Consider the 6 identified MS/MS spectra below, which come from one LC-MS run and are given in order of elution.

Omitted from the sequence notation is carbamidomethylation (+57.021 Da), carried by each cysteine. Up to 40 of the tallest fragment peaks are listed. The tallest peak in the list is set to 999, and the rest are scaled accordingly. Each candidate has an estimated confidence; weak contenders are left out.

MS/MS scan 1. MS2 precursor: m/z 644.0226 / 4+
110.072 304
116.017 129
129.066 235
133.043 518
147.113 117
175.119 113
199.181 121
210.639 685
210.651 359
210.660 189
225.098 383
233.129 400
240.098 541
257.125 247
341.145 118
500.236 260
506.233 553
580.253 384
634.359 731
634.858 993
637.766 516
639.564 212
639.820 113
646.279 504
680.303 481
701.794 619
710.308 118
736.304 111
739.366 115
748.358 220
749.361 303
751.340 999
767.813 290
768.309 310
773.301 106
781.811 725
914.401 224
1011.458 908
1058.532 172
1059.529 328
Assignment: SHTGERPYACDQCPYACAQSSK (90%)
Modified residues: only the fixed ones
Theoretical neutral mass: 2572.0529 Da
Mass error: +3.2 ppm
Bond coverage: 10 of 21
Organism: Homo sapiens
Fragment ions: 147.113 is y1 | 680.303 is y6 | 751.340 is y7 | 914.401 is y8 | 1011.458 is y9 | 506.233 is y9^2 | 225.098 is b2 | 500.236 is b9^2 | 580.253 is b10^2 | 637.766 is b11^2 | 701.794 is b12^2 | 781.811 is b13^2 | 773.301 is b13-NH3^2 | 110.072 is imm(H) | 133.043 is imm(C(cam))

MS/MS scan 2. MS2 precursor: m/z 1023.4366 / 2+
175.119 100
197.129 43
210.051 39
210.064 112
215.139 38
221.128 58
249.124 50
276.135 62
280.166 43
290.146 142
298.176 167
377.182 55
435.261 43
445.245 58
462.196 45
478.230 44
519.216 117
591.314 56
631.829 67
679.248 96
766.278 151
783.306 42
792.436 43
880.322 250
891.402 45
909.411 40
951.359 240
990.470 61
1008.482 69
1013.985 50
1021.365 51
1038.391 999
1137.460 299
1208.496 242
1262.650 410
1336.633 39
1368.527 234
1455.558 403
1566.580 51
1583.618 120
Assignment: ITTFQSCAVSANSCGGDDR (99%)
Modified residues: only the fixed ones
Theoretical neutral mass: 2044.8579 Da
Mass error: +0.4 ppm
Bond coverage: 15 of 18
Organism: Homo sapiens
Fragment ions: 175.119 is y1 | 290.146 is y2 | 462.196 is y4 | 519.216 is y5 | 679.248 is y6 | 766.278 is y7 | 880.322 is y8 | 951.359 is y9 | 1038.391 is y10 | 1137.460 is y11 | 1208.496 is y12 | 1368.527 is y13 | 1455.558 is y14 | 1583.618 is y15 | 215.139 is b2 | 591.314 is b5 | 909.411 is b8 | 1008.482 is b9 | 1021.365 is y10-NH3 | 1566.580 is y15-NH3 | 783.306 is y15-H2O^2 | 197.129 is b2-H2O | 298.176 is b3-H2O | 445.245 is b4-H2O | 891.402 is b8-H2O | 990.470 is b9-H2O | 221.128 is internal TF-CO | 249.124 is internal TF | 276.135 is internal FQ | 377.182 is internal TFQ | 478.230 is internal TTFQ

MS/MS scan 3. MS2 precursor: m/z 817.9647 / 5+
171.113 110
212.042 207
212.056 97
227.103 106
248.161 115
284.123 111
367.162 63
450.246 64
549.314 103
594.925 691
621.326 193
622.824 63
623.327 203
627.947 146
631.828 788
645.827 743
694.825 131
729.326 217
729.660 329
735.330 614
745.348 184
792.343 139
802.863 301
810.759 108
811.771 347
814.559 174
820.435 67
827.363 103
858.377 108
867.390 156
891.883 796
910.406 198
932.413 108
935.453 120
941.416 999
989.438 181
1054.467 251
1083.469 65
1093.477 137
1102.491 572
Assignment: TPSNGPGHEHSSHAWAEVPEGTSQDTGNSGSVEHPFETK with an M+1 precursor (90%)
Modified residues: none
Theoretical neutral mass: 4083.7856 Da
Bond coverage: 10 of 38
Organism: Homo sapiens
Fragment ions: 248.161 is y2 | 621.326 is y5 | 694.825 is y13^2 | 745.348 is y14^2 | 802.863 is y15^2 | 910.406 is y17^2 | 989.438 is y19^2 | 1102.491 is y21^2 | 735.330 is y21^3 | 827.363 is b16^2 | 891.883 is b17^2 | 594.925 is b17^3 | 941.416 is b18^2 | 627.947 is b18^3 | 1054.467 is b20^2 | 858.377 is y16-NH3^2 | 1093.477 is y21-H2O^2 | 1083.469 is b11-H2O | 932.413 is b18-H2O^2 | 171.113 is a2 | 227.103 is internal PE | 284.123 is internal PEG

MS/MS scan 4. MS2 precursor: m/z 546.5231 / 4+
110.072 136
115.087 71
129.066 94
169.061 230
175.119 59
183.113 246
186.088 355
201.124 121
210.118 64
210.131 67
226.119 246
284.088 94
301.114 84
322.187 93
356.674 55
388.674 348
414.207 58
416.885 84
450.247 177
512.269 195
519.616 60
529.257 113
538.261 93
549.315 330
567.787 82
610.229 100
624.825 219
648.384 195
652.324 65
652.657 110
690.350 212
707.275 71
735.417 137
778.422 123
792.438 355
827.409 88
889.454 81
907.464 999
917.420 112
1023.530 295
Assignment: EVDM[+15.9949]HPPLPQPVHPDVTMK (90%)
Modified residues: oxidation on M4
Theoretical neutral mass: 2182.0551 Da
Mass error: +3.7 ppm
Bond coverage: 6 of 18
Organism: Homo sapiens
Fragment ions: 690.350 is y6 | 827.409 is y7 | 414.207 is y7^2 | 1023.530 is y9 | 512.269 is y9^2 | 624.825 is y11^2 | 416.885 is y11^3 | 778.422 is y14^2 | 652.324 is y17^3 | 567.787 is y10-NH3^2 | 610.229 is b5-H2O | 917.420 is b8-H2O | 201.124 is a2 | 110.072 is imm(H) | 652.657 is y17^3 iso1

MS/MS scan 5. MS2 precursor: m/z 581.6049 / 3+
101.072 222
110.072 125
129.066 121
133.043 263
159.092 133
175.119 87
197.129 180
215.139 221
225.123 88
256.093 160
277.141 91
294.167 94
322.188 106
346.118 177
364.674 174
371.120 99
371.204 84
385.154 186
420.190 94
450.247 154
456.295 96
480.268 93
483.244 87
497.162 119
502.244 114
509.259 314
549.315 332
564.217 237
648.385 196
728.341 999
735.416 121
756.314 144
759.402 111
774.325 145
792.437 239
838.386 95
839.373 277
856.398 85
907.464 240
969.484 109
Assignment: ELCGQWLQPEMHSK (90%)
Modified residues: only the fixed ones
Theoretical neutral mass: 1741.7916 Da
Mass error: +0.7 ppm
Bond coverage: 5 of 13
Organism: Homo sapiens
Fragment ions: 371.204 is y3 | 502.244 is y4 | 728.341 is y6 | 364.674 is y6^2 | 856.398 is y7 | 969.484 is y8 | 774.325 is b6 | 838.386 is y7-H2O | 839.373 is y7-NH3 | 420.190 is y7-NH3^2 | 225.123 is b2-H2O | 385.154 is b3-H2O | 756.314 is b6-H2O | 215.139 is a2 | 346.118 is internal CGQ | 101.072 is imm(Q) | 110.072 is imm(H) | 133.043 is imm(C(cam)) | 159.092 is imm(W)

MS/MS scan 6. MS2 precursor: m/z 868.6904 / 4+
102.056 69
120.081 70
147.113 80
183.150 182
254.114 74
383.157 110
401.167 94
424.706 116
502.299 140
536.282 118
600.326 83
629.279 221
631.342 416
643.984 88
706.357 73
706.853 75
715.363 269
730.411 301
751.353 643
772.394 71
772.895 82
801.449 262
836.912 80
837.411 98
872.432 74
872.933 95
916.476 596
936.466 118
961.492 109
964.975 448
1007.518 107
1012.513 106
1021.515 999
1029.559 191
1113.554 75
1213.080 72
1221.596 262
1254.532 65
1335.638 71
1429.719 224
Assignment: KREVLVEDMVSQEEAQGLPSSELDAVENQLK with an M+1 precursor (90%)
Modified residues: none
Theoretical neutral mass: 3469.7246 Da
Bond coverage: 15 of 30
Organism: Homo sapiens
Fragment ions: 147.113 is y1 | 502.299 is y4 | 631.342 is y5 | 730.411 is y6 | 801.449 is y7 | 916.476 is y8 | 1029.559 is y9 | 1429.719 is y13 | 715.363 is y13^2 | 600.326 is b10^2 | 772.394 is b13^2 | 836.912 is b14^2 | 872.432 is b15^2 | 936.466 is b16^2 | 964.975 is b17^2 | 1021.515 is b18^2 | 1113.554 is b20^2 | 1221.596 is b22^2 | 706.357 is y13-H2O^2 | 706.853 is y13-NH3^2 | 1213.080 is b22-NH3^2 | 401.167 is internal PSSE | 629.279 is internal PSSELD | 102.056 is imm(E) | 772.895 is b13^2 iso1 | 837.411 is b14^2 iso1 | 872.933 is b15^2 iso1

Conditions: The sample analysed here came from Homo sapiens. Sample details: strain: U2OS; material: cells; method: Q Exactive HF; fraction: F3. The peptides result from digestion with trypsin. Fragmentation = HCD.